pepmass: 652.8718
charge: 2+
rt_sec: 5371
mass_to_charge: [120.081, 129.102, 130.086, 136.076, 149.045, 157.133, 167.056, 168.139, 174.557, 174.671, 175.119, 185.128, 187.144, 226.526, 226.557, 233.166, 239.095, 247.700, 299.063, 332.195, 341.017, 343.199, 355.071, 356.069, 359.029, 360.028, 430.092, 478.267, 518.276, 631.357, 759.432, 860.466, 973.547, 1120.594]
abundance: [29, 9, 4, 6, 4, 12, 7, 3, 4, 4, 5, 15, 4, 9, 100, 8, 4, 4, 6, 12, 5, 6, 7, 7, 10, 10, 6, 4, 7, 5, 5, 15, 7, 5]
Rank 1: LAFLTQLWNAK (very strong)
PTMs: none
Elemental formula: C63H97N15O15
Mass error: +0.1 ppm
Explained intensity: 38%
Bond coverage: 6 of 10
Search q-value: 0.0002
Order not fixed by the main ion series: L1-A2, T5-Q6, N9-K11
Annotated peaks: 120.081 is imm F, 860.466 is y7, 185.128 is b2, 332.195 is b3, 157.133 is a2, 129.102 is y1-H2O, 518.276 is y4, 973.547 is b8, 343.199 is int. LTQ, 631.357 is y5, 1120.594 is y9, 130.086 is y1-NH3, 478.267 is y8-H2O 2+

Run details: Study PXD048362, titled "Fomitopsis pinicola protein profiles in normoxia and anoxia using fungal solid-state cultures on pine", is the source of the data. The sample comes from Fomitopsis pinicola. Proteins were digested with trypsin. Spectra from Orbitrap Exploris 480.